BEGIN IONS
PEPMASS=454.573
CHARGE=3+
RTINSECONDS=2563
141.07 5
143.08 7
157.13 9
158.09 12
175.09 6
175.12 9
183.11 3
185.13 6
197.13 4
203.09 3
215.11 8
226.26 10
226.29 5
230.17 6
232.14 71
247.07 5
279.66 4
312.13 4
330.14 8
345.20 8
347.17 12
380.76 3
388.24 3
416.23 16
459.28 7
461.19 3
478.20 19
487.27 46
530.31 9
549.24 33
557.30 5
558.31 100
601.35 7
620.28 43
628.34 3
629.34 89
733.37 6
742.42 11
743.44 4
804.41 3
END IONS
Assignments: 143.08 (internal-AA), 157.13 (internal-AL-CO), 158.09 (y(1)-NH3), 175.09 (internal-AM-CO), 175.12 (y(1)), 185.13 (internal-AL), 203.09 (internal-AM), 215.11 (y(2)-NH3), 230.17 (tag ion), 232.14 (y(2)), 247.07 (internal-MN[Deamidated]), 330.14 (y(3)-NH3), 345.20 (b(1)), 347.17 (y(3)), 388.24 (a(2)), 416.23 (b(2)), 459.28 (a(3)), 461.19 (y(4)-NH3), 478.20 (y(4)), 487.27 (b(3)), 530.31 (a(4)), 549.24 (y(5)), 558.31 (b(4)), 601.35 (a(5)), 620.28 (y(6)), 629.34 (b(5)), 733.37 (y(7)), 742.42 (b(6)), 804.41 (y(8))
Sequence: [TMT6plex]-DAAAALAAMN[Deamidated]GR
Certainty: 0.99
Modifications: a TMT 6/10/11-plex tag on the N-terminus and deamidation on N10
Chemical formula: C53[13C]4H97N16[15N]O19S
Theoretical neutral mass: 1360.6972 Da
Source protein: Nucleolysin TIAR (TIAL1, Q01085)
Position in protein: 60-71
Species: Homo sapiens
Neutral mass: 1360.697 Da
Order taken from the database: none

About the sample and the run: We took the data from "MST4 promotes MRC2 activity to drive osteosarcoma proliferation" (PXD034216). Sample organism: Homo sapiens. Experimental condition: strain: SaOS-2; material: osteosarcoma cells; tmt mix: MST4 overexpression and empty vector control, three replicates each. Protein digestion was performed with trypsin. MS instrument: Orbitrap Fusion | fragmentation: HCD.